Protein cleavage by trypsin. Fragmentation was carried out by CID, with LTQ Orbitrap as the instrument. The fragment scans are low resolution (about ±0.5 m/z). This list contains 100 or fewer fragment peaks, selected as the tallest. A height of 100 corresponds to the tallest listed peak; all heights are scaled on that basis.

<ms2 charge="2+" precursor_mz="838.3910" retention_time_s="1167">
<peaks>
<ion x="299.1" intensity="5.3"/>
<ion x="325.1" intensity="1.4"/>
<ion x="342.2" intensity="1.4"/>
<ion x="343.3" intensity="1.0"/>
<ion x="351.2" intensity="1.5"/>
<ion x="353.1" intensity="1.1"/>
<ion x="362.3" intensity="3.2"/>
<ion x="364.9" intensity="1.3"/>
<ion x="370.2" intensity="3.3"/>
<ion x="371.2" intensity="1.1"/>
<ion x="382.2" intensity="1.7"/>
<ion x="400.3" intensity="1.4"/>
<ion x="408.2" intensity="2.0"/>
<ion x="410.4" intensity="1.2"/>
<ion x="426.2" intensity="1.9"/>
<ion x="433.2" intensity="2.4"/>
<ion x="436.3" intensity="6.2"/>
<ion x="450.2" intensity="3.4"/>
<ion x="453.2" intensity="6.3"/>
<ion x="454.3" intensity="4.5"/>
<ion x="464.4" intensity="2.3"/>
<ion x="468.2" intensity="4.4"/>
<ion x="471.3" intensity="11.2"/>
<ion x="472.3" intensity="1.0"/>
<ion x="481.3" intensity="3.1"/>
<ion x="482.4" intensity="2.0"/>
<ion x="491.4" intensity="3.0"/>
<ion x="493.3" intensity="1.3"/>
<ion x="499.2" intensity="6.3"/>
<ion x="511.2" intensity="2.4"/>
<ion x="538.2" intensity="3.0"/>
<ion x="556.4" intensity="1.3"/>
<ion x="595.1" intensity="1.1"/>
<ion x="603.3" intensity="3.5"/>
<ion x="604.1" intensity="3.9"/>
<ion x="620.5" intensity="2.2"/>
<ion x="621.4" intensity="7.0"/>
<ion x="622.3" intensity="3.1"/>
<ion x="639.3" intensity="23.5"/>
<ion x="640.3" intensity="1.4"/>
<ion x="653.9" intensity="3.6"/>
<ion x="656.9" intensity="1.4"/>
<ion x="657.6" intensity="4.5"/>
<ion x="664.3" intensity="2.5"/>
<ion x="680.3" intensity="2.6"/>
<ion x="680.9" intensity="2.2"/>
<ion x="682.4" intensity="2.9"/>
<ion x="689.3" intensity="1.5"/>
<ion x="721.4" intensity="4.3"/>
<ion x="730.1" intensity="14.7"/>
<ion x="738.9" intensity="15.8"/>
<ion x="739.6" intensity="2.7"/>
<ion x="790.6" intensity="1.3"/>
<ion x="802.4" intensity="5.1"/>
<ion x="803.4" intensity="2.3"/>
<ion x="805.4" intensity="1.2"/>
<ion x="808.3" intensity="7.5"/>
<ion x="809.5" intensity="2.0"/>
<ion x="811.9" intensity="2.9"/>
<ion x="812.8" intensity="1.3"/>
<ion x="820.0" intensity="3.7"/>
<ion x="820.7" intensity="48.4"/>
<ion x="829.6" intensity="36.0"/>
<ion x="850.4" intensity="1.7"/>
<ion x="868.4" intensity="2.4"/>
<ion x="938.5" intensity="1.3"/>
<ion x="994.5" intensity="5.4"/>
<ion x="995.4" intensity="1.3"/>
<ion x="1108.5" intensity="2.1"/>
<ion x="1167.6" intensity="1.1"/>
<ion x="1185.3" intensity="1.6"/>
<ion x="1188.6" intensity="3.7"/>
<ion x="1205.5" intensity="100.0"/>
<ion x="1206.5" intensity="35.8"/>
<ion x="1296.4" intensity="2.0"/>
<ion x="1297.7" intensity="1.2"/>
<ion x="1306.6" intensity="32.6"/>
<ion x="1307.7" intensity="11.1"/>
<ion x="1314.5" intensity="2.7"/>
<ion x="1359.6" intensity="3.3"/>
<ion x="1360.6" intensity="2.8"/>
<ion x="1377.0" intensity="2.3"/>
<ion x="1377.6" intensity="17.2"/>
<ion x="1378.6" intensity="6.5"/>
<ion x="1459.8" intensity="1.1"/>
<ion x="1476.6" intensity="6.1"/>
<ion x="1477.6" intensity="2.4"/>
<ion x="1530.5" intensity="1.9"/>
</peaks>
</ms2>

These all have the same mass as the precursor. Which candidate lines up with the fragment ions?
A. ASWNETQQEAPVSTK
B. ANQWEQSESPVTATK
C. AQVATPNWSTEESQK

C fits best.

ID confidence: 90%
Fragment matches:
299.1  b3
362.3  y3
370.2  b4
371.2  b4 isotope
453.2  b5-H2O
471.3  b5
472.3  b5 isotope
653.9  y11++
664.3  b7-H2O
682.4  b7
721.4  y6
730.1  y13-H2O++
738.9  y13++
808.3  y7
809.5  y7 isotope
829.6  p-H2O++
868.4  b8
994.5  y8
995.4  y8 isotope
1108.5  y9
1205.5  y10
1206.5  y10 isotope
1306.6  y11
1307.7  y11 isotope
1314.5  b12
1359.6  y12-H2O
1377.6  y12
1378.6  y12 isotope
1476.6  y13
1477.6  y13 isotope